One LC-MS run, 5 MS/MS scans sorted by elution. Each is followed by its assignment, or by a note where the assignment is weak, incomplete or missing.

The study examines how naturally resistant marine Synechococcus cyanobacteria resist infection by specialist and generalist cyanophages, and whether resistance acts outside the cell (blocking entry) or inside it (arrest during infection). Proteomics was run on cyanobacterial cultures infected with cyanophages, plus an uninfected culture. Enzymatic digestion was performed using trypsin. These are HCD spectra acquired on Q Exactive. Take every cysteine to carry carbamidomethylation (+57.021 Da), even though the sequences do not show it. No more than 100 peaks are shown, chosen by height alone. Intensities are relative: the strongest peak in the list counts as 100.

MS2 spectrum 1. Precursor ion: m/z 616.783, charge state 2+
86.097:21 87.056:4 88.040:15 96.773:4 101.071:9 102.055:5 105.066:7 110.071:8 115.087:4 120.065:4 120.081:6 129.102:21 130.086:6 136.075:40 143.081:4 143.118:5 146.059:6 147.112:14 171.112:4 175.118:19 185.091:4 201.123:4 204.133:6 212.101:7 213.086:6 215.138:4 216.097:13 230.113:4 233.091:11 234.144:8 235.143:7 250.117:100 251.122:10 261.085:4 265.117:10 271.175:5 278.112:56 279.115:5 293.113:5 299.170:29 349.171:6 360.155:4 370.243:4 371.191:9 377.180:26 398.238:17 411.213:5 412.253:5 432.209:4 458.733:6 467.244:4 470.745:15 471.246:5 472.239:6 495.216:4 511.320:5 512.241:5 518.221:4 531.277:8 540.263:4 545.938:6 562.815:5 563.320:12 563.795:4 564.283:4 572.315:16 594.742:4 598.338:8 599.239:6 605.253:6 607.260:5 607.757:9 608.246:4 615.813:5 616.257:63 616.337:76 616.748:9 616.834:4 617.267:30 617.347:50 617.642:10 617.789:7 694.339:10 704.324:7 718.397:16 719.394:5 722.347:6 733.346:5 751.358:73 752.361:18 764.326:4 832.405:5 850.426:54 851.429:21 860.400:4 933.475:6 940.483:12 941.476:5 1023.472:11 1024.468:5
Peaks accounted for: none
Shortlist: not identified
Observed mass: 1231.551 Da

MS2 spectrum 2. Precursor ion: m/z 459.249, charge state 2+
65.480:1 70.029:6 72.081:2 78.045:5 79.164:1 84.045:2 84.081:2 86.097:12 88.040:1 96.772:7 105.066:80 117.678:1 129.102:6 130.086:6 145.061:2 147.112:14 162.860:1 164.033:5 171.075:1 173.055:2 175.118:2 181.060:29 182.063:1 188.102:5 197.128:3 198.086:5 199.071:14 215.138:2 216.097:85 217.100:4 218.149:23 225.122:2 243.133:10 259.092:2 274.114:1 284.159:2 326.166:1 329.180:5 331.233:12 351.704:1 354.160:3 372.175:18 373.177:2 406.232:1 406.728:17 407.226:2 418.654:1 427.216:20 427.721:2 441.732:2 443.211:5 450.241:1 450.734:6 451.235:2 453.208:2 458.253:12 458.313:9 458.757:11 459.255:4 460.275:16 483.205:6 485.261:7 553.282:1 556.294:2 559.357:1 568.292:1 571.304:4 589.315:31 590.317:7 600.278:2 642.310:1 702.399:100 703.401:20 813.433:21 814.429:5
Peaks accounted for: Imm-E-H2O = 84.05 | Imm-K-NH3 = 84.08 | Imm-L/I = 86.10 | y1-H2O = 129.10 | y1-NH3 = 130.09 | y1 = 147.11 | a2 = 188.10 | b2-H2O = 198.09 | b2-NH3 = 199.07 | int LE-CO = 215.14 | b2 = 216.10 | b2 M+1 = 217.10 | y2 = 218.15 | int LE-H2O = 225.12 | int LE = 243.13 | int EE = 259.09 | b3 = 329.18 | y3 = 331.23 | y6(2+) = 351.70 | int LEE = 372.18 | int LEE M+1 = 373.18 | y7-H2O(2+) = 406.73 | y7-H2O(2+) M+1 = 407.23 | int EEIA = 443.21 | prec-H2O(2+) = 450.24 | prec-NH3(2+) = 450.73 | prec-NH3(2+) M+1 = 451.24 | int LEEI = 485.26 | y5-H2O = 571.30 | y5 = 589.32 | y5 M+1 = 590.32 | y6 = 702.40 | y6 M+1 = 703.40 | y7-NH3 = 813.43
Shortlist:
1. SQLEEIAK [80%]
2. other [20%]
Observed mass: 916.483 Da

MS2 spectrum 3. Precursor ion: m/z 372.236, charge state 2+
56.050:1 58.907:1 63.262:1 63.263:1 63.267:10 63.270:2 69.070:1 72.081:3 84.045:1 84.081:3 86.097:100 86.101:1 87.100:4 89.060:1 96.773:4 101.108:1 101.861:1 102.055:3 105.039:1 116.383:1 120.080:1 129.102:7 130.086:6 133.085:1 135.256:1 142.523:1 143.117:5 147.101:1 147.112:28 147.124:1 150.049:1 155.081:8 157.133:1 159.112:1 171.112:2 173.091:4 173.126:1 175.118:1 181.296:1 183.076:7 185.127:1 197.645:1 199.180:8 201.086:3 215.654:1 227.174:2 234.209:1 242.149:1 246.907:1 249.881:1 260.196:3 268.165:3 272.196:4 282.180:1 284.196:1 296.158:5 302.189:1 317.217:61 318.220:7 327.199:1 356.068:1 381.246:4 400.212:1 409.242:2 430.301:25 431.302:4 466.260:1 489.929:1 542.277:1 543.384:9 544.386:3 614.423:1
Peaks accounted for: Imm-E-H2O = 84.05 | Imm-K-NH3 = 84.08 | Imm-L/I = 86.10 | Imm-L/I M+1 = 87.10 | Imm-K = 101.11 | a1 = 102.06 | y1-H2O = 129.10 | y1-NH3 = 130.09 | int IG-CO = 143.12 | y1 = 147.11 | int AL-CO = 157.13 | int IG = 171.11 | a2 = 173.09 | b2-H2O = 183.08 | int AL = 185.13 | int LI-CO = 199.18 | b2 = 201.09 | y4(2+) = 215.65 | int LI = 227.17 | y2 = 260.20 | y5(2+) = 272.20 | int LIG = 284.20 | b3-H2O = 296.16 | y3 = 317.22 | y3 M+1 = 318.22 | b4-H2O = 409.24 | y4 = 430.30 | y4 M+1 = 431.30 | b5-H2O = 466.26 | y5 = 543.38 | y5 M+1 = 544.39 | y6 = 614.42
Shortlist:
1. EALIGIK [85%]
2. other [15%]
Elemental formula: C34H62N8O10; Share of listed intensity explained: 84%; Observed mass: 742.457 Da

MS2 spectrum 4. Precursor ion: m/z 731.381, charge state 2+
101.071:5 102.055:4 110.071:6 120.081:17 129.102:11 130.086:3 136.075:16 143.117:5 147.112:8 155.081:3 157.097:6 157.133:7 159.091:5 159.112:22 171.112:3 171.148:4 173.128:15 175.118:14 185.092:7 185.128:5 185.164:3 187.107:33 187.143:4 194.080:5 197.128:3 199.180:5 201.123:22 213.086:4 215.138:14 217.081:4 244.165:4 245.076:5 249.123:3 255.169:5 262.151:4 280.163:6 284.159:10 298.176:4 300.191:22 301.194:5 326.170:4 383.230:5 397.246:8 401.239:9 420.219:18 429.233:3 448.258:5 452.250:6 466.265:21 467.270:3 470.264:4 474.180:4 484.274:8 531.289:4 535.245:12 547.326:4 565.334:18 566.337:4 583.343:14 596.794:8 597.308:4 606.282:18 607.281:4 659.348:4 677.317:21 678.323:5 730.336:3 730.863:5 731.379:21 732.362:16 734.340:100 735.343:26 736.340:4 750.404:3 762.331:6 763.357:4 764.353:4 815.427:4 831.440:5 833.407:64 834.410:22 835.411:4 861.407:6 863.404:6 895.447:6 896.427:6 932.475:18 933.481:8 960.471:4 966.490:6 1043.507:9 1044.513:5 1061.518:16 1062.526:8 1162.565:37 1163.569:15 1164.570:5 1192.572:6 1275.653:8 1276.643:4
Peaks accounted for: none
Shortlist: none found
Observed mass: 1460.747 Da

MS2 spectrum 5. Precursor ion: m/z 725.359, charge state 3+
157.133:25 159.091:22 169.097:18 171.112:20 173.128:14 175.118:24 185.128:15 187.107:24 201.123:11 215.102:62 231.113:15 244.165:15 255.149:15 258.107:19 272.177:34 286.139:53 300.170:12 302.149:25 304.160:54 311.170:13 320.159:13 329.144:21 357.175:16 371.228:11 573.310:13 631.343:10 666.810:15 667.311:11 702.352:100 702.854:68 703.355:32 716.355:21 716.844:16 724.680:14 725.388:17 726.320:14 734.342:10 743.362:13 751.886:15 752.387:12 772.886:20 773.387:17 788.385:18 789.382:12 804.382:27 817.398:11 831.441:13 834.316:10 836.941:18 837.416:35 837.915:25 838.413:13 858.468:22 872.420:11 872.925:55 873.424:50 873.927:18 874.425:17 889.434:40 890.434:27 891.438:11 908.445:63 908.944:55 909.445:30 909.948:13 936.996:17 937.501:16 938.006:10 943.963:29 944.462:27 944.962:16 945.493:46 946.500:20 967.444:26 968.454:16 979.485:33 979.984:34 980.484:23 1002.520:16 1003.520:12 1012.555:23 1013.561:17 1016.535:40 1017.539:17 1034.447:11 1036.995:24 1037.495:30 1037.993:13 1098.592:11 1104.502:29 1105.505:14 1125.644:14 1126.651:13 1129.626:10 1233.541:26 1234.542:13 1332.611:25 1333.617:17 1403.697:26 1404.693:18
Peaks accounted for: none
Shortlist: none found
Observed mass: 2173.055 Da